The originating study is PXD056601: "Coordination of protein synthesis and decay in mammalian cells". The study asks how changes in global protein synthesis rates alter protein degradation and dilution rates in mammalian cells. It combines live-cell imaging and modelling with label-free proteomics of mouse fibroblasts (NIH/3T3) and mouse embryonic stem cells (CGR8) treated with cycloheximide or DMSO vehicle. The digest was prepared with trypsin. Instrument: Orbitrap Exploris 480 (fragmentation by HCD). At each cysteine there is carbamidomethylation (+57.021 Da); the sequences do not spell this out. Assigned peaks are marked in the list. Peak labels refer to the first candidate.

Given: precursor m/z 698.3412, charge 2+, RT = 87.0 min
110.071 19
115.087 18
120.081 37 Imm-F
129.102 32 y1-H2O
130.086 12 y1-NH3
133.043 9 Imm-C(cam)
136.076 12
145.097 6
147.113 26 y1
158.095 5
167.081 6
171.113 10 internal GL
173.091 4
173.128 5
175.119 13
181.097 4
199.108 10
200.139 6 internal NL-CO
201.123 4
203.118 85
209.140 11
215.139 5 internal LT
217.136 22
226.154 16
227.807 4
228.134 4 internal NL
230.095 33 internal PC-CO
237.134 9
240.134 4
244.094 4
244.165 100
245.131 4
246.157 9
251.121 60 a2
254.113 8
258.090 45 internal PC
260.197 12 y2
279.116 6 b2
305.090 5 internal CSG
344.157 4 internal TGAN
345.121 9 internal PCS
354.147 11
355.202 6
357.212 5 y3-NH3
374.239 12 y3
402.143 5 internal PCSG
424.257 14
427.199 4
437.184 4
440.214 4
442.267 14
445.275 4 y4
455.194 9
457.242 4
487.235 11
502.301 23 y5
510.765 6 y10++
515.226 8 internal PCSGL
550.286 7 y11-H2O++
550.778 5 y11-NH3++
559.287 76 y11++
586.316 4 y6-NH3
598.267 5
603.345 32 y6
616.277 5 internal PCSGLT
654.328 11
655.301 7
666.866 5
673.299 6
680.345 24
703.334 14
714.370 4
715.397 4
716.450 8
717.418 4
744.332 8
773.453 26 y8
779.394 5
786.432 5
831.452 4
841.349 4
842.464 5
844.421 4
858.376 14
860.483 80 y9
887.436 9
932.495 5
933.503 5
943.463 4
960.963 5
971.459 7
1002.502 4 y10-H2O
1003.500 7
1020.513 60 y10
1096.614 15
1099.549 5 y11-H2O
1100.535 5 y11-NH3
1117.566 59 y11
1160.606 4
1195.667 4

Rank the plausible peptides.
FMPCSGLTGANLK [probable, 95%]

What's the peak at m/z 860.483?
Peak at m/z 860.483, assigned y9: the last 9 residues (SGLTGANLK), charge 1+.

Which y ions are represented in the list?
y1, y2, y3, y4, y5, y6, y8, y9, y10 and y11.